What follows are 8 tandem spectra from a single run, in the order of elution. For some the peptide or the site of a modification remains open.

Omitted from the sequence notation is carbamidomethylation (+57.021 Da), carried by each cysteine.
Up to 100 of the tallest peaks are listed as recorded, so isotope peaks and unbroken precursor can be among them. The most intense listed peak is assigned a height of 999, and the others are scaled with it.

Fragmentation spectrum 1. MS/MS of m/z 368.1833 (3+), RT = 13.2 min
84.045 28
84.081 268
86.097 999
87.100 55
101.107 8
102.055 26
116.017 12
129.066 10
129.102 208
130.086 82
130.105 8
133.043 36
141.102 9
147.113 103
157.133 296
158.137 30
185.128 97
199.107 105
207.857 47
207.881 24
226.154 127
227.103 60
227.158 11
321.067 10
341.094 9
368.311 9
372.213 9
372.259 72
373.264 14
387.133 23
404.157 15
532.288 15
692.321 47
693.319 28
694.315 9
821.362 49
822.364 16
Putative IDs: {"LAPECCPKK": "99%"}
Backbone bonds with an ion: 6 of 8
Identified fragments: E-H2O immonium = 84.045; K-NH3 immonium = 84.081; L/I immonium = 86.097; L/I immonium 13C = 87.100; K immonium = 101.107; E immonium = 102.055; y1-H2O = 129.102; y1-NH3 = 130.086; y1-H2O 13C = 130.105; C(cam) immonium = 133.043; y1 = 147.113; a2 = 157.133; a2 13C = 158.137; b2 = 185.128; PE-CO internal = 199.107; PK internal = 226.154; PE internal = 227.103; PK internal 13C = 227.158; CC internal = 321.067; y3 = 372.259; y3 13C = 373.264; PEC internal = 387.133; y4 = 532.288; y5 = 692.321; y5 13C = 693.319; y6 = 821.362; y6 13C = 822.364

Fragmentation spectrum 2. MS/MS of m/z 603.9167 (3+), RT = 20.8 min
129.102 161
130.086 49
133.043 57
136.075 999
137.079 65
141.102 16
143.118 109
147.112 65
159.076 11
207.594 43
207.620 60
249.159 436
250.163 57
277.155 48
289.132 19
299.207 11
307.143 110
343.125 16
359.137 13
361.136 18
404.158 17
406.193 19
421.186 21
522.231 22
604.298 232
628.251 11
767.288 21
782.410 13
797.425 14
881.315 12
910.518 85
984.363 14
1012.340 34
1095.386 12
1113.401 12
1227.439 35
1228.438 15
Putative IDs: {"YIYDNRDGCMTNCK": "90%"}
Backbone bonds with an ion: 6 of 13
Identified fragments: y1-H2O = 129.102; y1-NH3 = 130.086; C(cam) immonium = 133.043; Y immonium = 136.075; Y immonium 13C = 137.079; y1 = 147.112; a2 = 249.159; a2 13C = 250.163; b2 = 277.155; y2-H2O = 289.132; y2 = 307.143; y3-NH3 = 404.158; y3 = 421.186; y4 = 522.231; y10^2 = 628.251; y12^2 = 767.288

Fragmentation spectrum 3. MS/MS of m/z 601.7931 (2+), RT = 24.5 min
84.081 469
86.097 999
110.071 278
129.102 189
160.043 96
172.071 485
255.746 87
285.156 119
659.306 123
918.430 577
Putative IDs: {"NGISTAASYYR": "90%"}
Backbone bonds with an ion: 3 of 10
Identified fragments: L/I immonium = 86.097; b2 = 172.071; b3 = 285.156; y5 = 659.306; y8 = 918.430

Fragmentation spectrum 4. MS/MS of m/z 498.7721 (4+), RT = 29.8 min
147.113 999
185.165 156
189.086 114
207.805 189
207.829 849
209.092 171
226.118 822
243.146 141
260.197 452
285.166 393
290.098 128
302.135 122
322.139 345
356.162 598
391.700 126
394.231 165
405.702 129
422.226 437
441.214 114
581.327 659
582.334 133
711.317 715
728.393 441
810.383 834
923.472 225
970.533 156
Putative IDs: {"RQHSSDVIVNKFTGYLK": "99%"}
Backbone bonds with an ion: 10 of 16
Identified fragments: y1 = 147.113; NK internal = 243.146; y2 = 260.197; b2 = 285.166; SSD internal = 290.098; SDV internal = 302.135; TGY internal = 322.139; b6^2 = 356.162; a3 = 394.231; b3 = 422.226; y5 = 581.327; y5 13C = 582.334; b6 = 711.317; y6 = 728.393; b7 = 810.383; b8 = 923.472; y8 = 970.533

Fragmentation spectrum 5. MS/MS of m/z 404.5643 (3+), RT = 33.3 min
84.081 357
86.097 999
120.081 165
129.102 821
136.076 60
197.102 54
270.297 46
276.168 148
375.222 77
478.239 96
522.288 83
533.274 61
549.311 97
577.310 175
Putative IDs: {"GRYTVIFKDL": "90%"}
Backbone bonds with an ion: 4 of 9
Identified fragments: K-NH3 immonium = 84.081; L/I immonium = 86.097; F immonium = 120.081; Y immonium = 136.076; b2-NH3 = 197.102; FK internal = 276.168; y3 = 375.222; b4 = 478.239; y4 = 522.288; a5 = 549.311; b5 = 577.310

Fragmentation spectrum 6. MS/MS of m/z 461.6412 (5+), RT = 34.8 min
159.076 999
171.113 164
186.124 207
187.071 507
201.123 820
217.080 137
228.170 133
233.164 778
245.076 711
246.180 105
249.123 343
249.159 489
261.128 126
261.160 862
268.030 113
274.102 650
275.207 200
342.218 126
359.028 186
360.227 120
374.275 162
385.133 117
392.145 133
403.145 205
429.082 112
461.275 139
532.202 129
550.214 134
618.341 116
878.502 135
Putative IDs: {"SADEFYLGETGKKFLEDVKK": "90%"}
Backbone bonds with an ion: 8 of 19
Identified fragments: b2 = 159.076; b3 = 274.102; y2 = 275.207; y3 = 374.275; b4-H2O = 385.133; DEF internal = 392.145; b4 = 403.145; b5-H2O = 532.202; b5 = 550.214; y5 = 618.341; y7 = 878.502

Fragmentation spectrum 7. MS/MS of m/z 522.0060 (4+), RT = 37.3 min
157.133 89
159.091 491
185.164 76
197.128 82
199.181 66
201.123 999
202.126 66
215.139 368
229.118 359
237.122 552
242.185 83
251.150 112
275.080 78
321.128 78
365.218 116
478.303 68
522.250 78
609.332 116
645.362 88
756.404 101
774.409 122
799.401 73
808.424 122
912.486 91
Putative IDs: {"VEILRDFYCNCHIKFA": "90%"}
Backbone bonds with an ion: 4 of 15
Identified fragments: a2 = 201.123; a2 13C = 202.126; b2 = 229.118; y2 = 237.122; IK internal = 242.185; HI internal = 251.150; CN internal = 275.080; y3 = 365.218; y4 = 478.303

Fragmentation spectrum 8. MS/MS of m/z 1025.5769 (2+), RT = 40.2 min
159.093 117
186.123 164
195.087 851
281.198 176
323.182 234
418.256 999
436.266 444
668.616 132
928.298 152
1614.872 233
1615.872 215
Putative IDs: {"HGKLPWKDLFSPAIELAK": "60%"}
Identified fragments: W immonium = 159.093; GK internal = 186.123; b2 = 195.087; b3 = 323.182; b4-H2O = 418.256; b4 = 436.266; y14 = 1614.872; y14 13C = 1615.872

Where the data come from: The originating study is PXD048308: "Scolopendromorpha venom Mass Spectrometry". Whole venoms from individual scolopendromorph centipedes were digested with trypsin and analysed by LC-MS/MS to characterise venom protein composition. Each individual venom sample was injected in technical triplicate, with spiked E. coli protein standards for label-free quantification. Conditions of this sample: organism: Hemiscolopendra marginata; material: whole venom; extract: tryptic digest with spiked E. coli protein standards. Enzyme used for proteolysis: trypsin. The spectra were recorded on Q Exactive HF.